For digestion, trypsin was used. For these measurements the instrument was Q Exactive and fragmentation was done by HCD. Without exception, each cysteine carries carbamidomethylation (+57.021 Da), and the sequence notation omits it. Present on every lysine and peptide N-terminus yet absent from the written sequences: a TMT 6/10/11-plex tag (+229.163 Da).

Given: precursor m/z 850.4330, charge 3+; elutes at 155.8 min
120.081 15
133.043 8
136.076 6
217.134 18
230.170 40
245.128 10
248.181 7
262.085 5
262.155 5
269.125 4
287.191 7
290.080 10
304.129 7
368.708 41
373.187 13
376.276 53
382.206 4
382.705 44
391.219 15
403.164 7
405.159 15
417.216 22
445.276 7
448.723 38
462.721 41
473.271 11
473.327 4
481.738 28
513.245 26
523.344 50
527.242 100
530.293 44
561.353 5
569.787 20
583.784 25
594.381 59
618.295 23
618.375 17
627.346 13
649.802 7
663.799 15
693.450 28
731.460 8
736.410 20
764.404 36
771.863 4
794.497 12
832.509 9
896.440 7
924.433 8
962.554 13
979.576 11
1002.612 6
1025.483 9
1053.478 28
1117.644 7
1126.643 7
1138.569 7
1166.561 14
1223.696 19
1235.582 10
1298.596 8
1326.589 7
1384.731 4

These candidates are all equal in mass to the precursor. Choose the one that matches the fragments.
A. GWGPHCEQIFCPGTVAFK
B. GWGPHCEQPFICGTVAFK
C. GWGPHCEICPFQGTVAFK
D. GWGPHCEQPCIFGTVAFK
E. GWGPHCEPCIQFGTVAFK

Answer: C, GWGPHCEICPFQGTVAFK.

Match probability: 99%
Matched peaks: 376.28 -> y1 | 523.34 -> y2 | 594.38 -> y3 | 693.45 -> y4 | 794.50 -> y5 | 979.58 -> y7 | 1126.64 -> y8 | 1223.70 -> y9 | 287.19 -> b1 | 473.27 -> b2 | 530.29 -> b3 | 627.35 -> b4 | 764.40 -> b5 | 382.71 -> b5++ | 924.43 -> b6 | 462.72 -> b6++ | 1053.48 -> b7 | 527.24 -> b7++ | 1166.56 -> b8 | 583.78 -> b8++ | 1326.59 -> b9 | 663.80 -> b9++ | 962.55 -> y7-NH3 | 445.28 -> a2 | 736.41 -> a5 | 896.44 -> a6 | 1025.48 -> a7 | 1138.57 -> a8 | 1298.60 -> a9 | 217.13 -> internal PF-CO | 245.13 -> internal PF | 262.09 -> internal CE-CO | 290.08 -> internal CE | 373.19 -> internal PFQ | 403.16 -> internal CEI | 405.16 -> internal CPF | 120.08 -> F immonium | 133.04 -> C(cam) immonium | 230.17 -> whole tag